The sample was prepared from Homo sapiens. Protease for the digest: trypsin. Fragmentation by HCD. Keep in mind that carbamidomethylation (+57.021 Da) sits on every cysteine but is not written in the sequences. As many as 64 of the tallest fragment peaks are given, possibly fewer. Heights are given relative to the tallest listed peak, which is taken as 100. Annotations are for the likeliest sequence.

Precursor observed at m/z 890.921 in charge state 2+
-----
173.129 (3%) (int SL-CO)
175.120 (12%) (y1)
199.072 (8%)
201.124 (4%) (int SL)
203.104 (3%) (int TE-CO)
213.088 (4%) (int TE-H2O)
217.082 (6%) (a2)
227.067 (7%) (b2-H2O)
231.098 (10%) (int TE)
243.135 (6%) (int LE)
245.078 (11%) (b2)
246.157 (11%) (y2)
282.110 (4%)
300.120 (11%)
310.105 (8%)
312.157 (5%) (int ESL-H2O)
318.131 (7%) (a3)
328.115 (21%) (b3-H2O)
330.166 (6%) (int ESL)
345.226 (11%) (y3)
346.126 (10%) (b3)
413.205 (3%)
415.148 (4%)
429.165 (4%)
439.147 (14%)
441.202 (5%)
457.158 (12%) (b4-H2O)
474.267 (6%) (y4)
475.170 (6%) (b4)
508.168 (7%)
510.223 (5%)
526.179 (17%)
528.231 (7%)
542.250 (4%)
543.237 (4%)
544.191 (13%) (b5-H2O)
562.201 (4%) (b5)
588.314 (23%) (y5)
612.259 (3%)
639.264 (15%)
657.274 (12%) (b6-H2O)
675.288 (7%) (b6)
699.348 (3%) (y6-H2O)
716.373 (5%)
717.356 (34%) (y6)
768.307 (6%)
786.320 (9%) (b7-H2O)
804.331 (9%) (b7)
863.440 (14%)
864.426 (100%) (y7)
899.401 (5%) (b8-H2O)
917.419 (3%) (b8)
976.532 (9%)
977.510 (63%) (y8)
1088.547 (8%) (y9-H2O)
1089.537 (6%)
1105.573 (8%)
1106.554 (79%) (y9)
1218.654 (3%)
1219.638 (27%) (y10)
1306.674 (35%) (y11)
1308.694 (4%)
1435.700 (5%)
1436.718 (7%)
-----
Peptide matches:
- EDTESLEIFQ(+0.98)NEVAR | 0.98
Chemical formula: C75H117N19O31; Calculated mass: 1779.8163 Da; Matched intensity: 76%; Bonds covered: 13 of 14; Protein's organism: Homo sapiens; Measured neutral mass: 1779.827 Da; Residues whose order the peaks leave open: E1-D2